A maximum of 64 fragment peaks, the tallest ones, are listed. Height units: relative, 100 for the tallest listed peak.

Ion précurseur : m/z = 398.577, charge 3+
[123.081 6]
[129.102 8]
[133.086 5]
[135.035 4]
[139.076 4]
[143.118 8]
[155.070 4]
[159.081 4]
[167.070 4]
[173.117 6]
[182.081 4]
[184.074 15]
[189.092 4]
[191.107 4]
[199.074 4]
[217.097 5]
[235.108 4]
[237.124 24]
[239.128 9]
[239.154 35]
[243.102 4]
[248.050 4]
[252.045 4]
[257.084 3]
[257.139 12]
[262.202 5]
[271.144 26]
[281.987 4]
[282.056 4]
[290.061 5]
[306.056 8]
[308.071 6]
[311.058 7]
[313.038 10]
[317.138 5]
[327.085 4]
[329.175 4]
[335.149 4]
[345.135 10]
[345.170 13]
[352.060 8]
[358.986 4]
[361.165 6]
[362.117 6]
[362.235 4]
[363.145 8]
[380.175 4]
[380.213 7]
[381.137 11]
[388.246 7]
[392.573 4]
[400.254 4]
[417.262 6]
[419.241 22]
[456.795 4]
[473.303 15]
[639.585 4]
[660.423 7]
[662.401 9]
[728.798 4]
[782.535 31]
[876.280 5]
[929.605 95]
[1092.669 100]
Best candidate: TYLRKIPRF
Certainty: confident, 99%
Modified residues: none; Calculated mass: 1192.7081 Da; Matched intensity: 41%; Bond coverage: 5 of 8; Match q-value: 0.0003; Precursor neutral mass: 1192.709 Da
Labelled peaks: {"a2": 237.124, "b6^2+": 388.246, "precursor-H2O^3+": 392.573, "y6-NH3^2+": 400.254, "y3": 419.241, "y7-NH3^2+": 456.795, "y5": 660.423, "b5": 662.401, "y7": 929.605, "y8": 1092.669}

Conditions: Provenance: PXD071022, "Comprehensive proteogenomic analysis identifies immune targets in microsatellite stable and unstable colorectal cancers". The sample was obtained from Homo sapiens. Sample details: material: primary tumor tissue (colon); clinical group: mucinous adenocarcinoma; extract: HLA class I peptides (W6/32 immunoprecipitation). No protease step here; the peptides were measured undigested. Measured on Orbitrap Ascend.